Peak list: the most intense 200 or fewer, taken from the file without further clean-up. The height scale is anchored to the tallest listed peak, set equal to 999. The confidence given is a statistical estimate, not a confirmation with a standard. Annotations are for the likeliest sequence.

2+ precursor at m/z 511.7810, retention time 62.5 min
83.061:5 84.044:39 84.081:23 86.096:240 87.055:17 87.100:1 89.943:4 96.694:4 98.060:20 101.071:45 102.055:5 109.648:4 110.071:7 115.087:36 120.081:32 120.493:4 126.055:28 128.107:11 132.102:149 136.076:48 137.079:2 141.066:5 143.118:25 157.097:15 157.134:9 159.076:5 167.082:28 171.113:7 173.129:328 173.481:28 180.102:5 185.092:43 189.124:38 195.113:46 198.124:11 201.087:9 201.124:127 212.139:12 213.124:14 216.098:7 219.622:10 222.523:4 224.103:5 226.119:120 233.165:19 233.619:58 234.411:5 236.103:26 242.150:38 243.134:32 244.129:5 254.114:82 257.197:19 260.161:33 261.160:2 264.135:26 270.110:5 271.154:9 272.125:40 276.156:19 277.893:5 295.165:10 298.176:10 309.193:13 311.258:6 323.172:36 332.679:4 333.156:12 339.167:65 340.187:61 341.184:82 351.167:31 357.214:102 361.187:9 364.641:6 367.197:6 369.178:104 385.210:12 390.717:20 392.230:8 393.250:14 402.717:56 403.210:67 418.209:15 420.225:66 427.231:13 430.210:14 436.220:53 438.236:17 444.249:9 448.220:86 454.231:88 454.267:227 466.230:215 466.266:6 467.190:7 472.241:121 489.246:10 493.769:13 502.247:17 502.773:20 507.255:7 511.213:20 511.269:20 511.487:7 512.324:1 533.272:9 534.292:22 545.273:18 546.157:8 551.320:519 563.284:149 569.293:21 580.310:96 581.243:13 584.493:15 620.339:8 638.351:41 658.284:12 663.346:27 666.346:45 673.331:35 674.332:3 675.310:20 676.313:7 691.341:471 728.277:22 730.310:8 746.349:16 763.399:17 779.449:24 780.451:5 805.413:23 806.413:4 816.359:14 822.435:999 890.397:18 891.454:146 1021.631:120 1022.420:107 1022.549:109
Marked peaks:
132.10 → y1
260.16 → y2
357.21 → y3
454.27 → y4
551.32 → y5
638.35 → y6
822.44 → y8
201.12 → b2
298.18 → b3
385.21 → b4
472.24 → b5
569.29 → b6
666.35 → b7
763.40 → b8
891.45 → b9
242.15 → y2-H2O
243.13 → y2-NH3
340.19 → y3-NH3
534.29 → y5-NH3
620.34 → y6-H2O
805.41 → y8-NH3
367.20 → b4-H2O
454.23 → b5-H2O
173.13 → a2
502.77 → parent-H2O++
1022.55 → parent
157.10 → int(PS-CO)
167.08 → int(PS-H2O)
185.09 → int(PS)
195.11 → int(PP)
198.12 → int(PQ-CO)
226.12 → int(PQ)
254.11 → int(PSS-H2O)
272.13 → int(PSS)
323.17 → int(PPQ)
369.18 → int(PSSP)
420.23 → int(PPPQ)
466.23 → int(PSSPP)
563.28 → int(PSSPPP)
84.04 → imm. Q-NH3
86.10 → imm. L/I
101.07 → imm. Q
87.10 → imm. L/I M+1
806.41 → y8-NH3 M+1
Rank 1: SLPSSPPPQL (0.99)
Molecular formula: C46H75N11O15
Bond coverage: 8 of 9
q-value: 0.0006
Species: Homo sapiens

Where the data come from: The sample derives from Homo sapiens. Recorded for this sample: run type: fraction series; strain: SK-N-MC expressing HLA-A*02:01; material: cells; health: Ewing sarcoma; treatment: untreated; extract: HLA class I peptides (bb7.2 immunoprecipitation); fraction: 6. No protease was used to prepare these peptides. The instrument in this experiment was Orbitrap Fusion.